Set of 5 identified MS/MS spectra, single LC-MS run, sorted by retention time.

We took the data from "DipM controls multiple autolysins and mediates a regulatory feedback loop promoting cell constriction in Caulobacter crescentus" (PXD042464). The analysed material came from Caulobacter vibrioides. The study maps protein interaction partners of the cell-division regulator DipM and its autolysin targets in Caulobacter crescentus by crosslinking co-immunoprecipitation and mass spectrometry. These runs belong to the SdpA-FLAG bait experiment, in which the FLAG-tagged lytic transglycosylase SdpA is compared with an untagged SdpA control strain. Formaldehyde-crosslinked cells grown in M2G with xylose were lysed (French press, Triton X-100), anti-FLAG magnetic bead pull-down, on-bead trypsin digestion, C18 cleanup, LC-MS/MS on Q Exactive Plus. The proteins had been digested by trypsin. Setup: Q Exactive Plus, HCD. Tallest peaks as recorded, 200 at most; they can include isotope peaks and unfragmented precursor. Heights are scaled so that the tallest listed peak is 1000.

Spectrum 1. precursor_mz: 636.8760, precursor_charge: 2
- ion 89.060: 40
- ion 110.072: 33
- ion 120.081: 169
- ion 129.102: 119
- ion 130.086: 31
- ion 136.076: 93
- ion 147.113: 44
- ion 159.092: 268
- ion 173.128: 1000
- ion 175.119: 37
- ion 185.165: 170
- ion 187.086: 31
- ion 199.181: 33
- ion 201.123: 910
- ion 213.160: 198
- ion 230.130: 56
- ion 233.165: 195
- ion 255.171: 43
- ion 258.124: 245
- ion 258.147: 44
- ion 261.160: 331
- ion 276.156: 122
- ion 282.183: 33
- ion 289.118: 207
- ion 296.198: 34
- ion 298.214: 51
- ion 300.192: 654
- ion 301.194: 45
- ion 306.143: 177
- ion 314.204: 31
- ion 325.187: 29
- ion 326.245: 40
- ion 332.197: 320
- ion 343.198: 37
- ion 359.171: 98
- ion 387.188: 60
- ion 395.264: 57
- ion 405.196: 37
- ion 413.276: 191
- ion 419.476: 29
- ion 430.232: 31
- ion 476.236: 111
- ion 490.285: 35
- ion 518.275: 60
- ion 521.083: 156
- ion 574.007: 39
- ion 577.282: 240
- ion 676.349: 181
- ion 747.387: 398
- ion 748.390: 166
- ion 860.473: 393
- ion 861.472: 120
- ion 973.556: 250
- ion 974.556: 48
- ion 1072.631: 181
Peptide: SIVLLAVTAEEK
Match probability: 0.99
Alternative assignments: none
Monoisotopic mass: 1271.7337 Da
Explained intensity: 68%
Backbone bonds with an ion: 10 of 11
From protein: Aminopeptidase (CCNA_02933, A0A0H3CBT6)
Fragment matches: 129.102: y1-H2O+; 130.086: y1-NH3+; 147.113: y1+; 173.128: a2+; 185.165: internal IV-CO; 201.123: b2+; 213.160: internal IV; 258.147: y2-H2O+; 276.156: y2+; 282.183: b3-H2O+; 298.214: internal LLA; 300.192: b3+; 301.194: b3+ isotope; 326.245: internal IVL; 343.198: internal AVTA; 387.188: y3-H2O+; 395.264: b4-H2O+; 405.196: y3+; 413.276: b4+; 476.236: y4+; 577.282: y5+; 676.349: y6+; 747.387: y7+; 748.390: y7+ isotope; 860.473: y8+; 861.472: y8+ isotope; 973.556: y9+; 974.556: y9+ isotope; 1072.631: y10+

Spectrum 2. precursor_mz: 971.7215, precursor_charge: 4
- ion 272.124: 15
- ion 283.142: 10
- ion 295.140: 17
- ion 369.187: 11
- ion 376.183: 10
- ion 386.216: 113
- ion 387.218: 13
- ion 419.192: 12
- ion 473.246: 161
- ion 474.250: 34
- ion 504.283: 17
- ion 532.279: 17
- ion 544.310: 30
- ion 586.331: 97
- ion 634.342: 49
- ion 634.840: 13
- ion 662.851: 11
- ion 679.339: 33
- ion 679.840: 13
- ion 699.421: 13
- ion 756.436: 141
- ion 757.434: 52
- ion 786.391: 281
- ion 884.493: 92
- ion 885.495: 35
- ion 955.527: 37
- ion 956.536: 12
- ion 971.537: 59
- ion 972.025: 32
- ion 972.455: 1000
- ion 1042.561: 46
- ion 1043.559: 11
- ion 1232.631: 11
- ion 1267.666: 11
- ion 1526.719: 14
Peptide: FIDGVSAAWEEASIEPAHYAAGTWGPQSAQGLISPGGR
Match probability: 0.90
Alternative assignments: none
Monoisotopic mass: 3882.8602 Da
Explained intensity: 40%
Backbone bonds with an ion: 12 of 37
From protein: Glucose-6-phosphate 1-dehydrogenase (zwf, A0A0H3C940)
Fragment matches: 272.124: internal DGV; 283.142: internal GPQ; 369.187: y4-NH3+; 376.183: b3+; 386.216: y4+; 387.218: y4+ isotope; 473.246: y5+; 474.250: y5+ isotope; 504.283: a5+; 532.279: b5+; 586.331: y6+; 634.342: y13++; 634.840: y13++ isotope; 662.851: y14++; 699.421: y7+; 756.436: y8+; 757.434: y8+ isotope; 884.493: y9+; 885.495: y9+ isotope; 955.527: y10+; 956.536: y10+ isotope; 1042.561: y11+; 1043.559: y11+ isotope; 1267.666: y13+

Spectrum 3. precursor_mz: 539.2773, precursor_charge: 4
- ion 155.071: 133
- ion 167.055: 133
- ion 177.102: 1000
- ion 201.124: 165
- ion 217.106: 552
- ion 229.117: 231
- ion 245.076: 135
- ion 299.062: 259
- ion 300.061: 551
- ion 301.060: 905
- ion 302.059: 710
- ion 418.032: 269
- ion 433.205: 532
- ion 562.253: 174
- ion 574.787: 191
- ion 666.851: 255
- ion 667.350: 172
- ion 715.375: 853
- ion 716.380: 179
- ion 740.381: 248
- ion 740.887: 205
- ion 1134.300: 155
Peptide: GFEDLLFALSSMKPADREK
Match probability: 0.90
Alternative assignments: none
Monoisotopic mass: 2153.0827 Da
Explained intensity: 41%
Backbone bonds with an ion: 5 of 18
From protein: Glycosyltransferase (CCNA_00466, A0A0H3C5G9)
Fragment matches: 177.102: a2+; 562.253: b5+; 574.787: y10++; 666.851: y12++; 667.350: y12++ isotope; 715.375: y6+; 716.380: y6+ isotope; 740.381: y13++; 740.887: y13++ isotope

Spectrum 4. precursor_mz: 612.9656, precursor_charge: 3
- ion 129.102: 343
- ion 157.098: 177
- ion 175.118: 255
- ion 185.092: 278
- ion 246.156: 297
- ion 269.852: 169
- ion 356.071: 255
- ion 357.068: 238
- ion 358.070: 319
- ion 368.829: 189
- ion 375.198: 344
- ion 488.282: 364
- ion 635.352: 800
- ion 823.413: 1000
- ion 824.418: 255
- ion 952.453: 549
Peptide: AANDELASLEGMFLEAR
Match probability: 0.90
Alternative assignments: none
Monoisotopic mass: 1835.8724 Da
Explained intensity: 66%
Backbone bonds with an ion: 7 of 16
From protein: Oligoendopeptidase F (CCNA_03422, A0A0H3CEW3)
Fragment matches: 175.118: y1+; 246.156: y2+; 375.198: y3+; 488.282: y4+; 635.352: y5+; 823.413: y7+; 824.418: y7+ isotope; 952.453: y8+

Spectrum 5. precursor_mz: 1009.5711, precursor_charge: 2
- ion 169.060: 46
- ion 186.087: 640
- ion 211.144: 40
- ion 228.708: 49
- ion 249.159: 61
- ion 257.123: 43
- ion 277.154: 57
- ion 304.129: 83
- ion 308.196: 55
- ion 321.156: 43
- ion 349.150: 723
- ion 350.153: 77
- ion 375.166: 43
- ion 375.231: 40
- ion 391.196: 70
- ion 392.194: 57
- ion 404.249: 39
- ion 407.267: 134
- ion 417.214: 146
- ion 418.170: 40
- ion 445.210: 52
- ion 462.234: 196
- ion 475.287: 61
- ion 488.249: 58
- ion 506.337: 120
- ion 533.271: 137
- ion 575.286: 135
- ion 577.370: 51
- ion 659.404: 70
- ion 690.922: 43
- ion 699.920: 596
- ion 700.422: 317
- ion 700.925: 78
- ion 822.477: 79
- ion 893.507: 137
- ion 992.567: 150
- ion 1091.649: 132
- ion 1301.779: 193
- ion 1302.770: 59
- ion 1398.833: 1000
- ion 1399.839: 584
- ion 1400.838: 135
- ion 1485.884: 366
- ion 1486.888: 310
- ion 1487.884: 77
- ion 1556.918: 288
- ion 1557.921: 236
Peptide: ANYLASPPLVVAYALAGSLK
Match probability: 0.99
Alternative assignments: none
Monoisotopic mass: 2017.1248 Da
Explained intensity: 73%
Backbone bonds with an ion: 13 of 19
From protein: Aconitate hydratase (acnA, A0A0H3CE29)
Fragment matches: 169.060: b2-NH3+; 186.087: b2+; 211.144: internal PL; 249.159: internal YL-CO; 277.154: internal YL; 308.196: internal PPL; 321.156: a3+; 349.150: b3+; 350.153: b3+ isotope; 391.196: internal NYL; 404.249: y4+; 407.267: internal PPLV; 445.210: b4-NH3+; 462.234: b4+; 475.287: y5+; 533.271: b5+; 577.370: internal PPLVVA; 659.404: y7+; 699.920: y14++; 700.422: y14++ isotope; 700.925: y14++ 2nd isotope; 822.477: y8+; 893.507: y9+; 992.567: y10+; 1091.649: y11+; 1301.779: y13+; 1398.833: y14+; 1399.839: y14+ isotope; 1400.838: y14+ 2nd isotope